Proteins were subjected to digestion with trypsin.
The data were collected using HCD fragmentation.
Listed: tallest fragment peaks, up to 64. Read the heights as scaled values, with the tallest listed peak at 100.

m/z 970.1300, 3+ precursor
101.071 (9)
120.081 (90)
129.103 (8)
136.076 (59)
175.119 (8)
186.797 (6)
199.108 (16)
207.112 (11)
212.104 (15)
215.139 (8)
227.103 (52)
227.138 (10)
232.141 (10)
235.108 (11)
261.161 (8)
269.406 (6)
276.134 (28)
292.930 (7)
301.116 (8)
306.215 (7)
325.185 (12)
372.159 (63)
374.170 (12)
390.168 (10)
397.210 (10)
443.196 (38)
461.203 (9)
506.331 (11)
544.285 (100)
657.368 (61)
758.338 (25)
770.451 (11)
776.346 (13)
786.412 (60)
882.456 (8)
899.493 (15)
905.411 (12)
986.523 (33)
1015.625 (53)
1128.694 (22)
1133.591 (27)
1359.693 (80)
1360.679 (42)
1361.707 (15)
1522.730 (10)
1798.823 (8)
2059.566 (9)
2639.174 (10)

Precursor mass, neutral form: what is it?
M = (m/z − 1.00728) × 3 = 2907.368 Da.

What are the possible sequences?
  EIM(ox)ASEVFTSFQYPEFSIELPNTGR - high

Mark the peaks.
175.12 y1; 232.14 y2; 544.29 y5; 657.37 y6; 786.41 y7; 899.49 y8; 986.52 y9; 1133.59 y10; 1359.69 y12; 1522.73 y13; 390.17 b3; 461.20 b4; 776.35 b7; 882.46 y8-NH3; 372.16 b3-H2O; 397.21 b4-CH4SO; 443.20 b4-H2O; 758.34 b7-H2O; 905.41 b8-H2O; 215.14 a2; 199.11 internal PE-CO; 207.11 internal SF-CO; 212.10 internal PN; 227.10 internal PE; 235.11 internal SF; 276.13 internal FQ; 325.19 internal LPN; 374.17 internal PEF; 101.07 imm Q; 120.08 imm F; 136.08 imm Y